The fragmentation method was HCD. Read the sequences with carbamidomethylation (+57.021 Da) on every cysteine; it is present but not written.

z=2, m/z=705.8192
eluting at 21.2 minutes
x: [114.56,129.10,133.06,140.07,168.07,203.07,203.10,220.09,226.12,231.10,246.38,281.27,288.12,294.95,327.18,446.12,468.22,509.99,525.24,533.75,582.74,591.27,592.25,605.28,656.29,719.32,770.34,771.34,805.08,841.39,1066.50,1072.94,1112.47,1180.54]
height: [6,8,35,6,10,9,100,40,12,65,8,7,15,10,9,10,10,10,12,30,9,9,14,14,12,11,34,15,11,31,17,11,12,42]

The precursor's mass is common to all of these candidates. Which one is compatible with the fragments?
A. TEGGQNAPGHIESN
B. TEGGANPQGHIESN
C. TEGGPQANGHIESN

Choose C, TEGGPQANGHIESN. b and y ions with a match: 8 for A, 8 for B and 10 for C.

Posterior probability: 99%
Matched peaks:
- y1, 133.06
- y2, 220.09
- y6, 656.29
- y7, 770.34
- y8, 841.39
- y10, 1066.50
- y10^2, 533.75
- y12, 1180.54
- b2, 231.10
- b3, 288.12
- y2-NH3, 203.07
- y10-NH3^2, 525.24
- a2, 203.10
- int. PQ, 226.12
- int. PQANG, 468.22
- int. PQANGH, 605.28